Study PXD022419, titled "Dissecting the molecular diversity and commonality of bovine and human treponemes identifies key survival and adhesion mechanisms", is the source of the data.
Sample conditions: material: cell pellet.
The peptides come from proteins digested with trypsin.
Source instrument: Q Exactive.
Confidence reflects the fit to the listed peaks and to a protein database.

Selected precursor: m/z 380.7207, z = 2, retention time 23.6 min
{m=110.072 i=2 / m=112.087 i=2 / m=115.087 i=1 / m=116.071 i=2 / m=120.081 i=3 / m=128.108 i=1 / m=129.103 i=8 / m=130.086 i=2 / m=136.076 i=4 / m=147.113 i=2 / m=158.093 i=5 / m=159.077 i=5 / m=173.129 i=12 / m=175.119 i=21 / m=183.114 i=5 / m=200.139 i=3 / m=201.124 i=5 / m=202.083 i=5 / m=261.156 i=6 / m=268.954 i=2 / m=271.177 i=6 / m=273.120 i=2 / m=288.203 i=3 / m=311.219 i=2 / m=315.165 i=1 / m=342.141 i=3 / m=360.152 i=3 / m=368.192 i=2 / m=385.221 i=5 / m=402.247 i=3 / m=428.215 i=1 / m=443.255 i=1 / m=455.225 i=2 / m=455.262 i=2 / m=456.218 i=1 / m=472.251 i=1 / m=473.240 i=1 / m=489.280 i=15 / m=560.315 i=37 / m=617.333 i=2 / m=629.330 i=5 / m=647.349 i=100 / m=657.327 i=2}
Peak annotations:
R-NH3 immonium 112.087
y1-NH3 158.093
internal-SA 159.077
a2 173.129
y1 175.119
b2-H2O 183.114
b2 201.124
internal-SN 202.083
y2-NH3 271.177
internal-ASN 273.120
y2 288.203
internal-SNL 315.165
internal-SASN 360.152
y3-NH3 385.221
y3 402.247
b5-H2O 455.225
y4-NH3 472.251
b5 473.240
y4 489.280
y5 560.315
y6 647.349
Top candidate: ISASNLR
Confidence: 0.99
Lower-ranked matches: none
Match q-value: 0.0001 | Neutral mass: 759.427 Da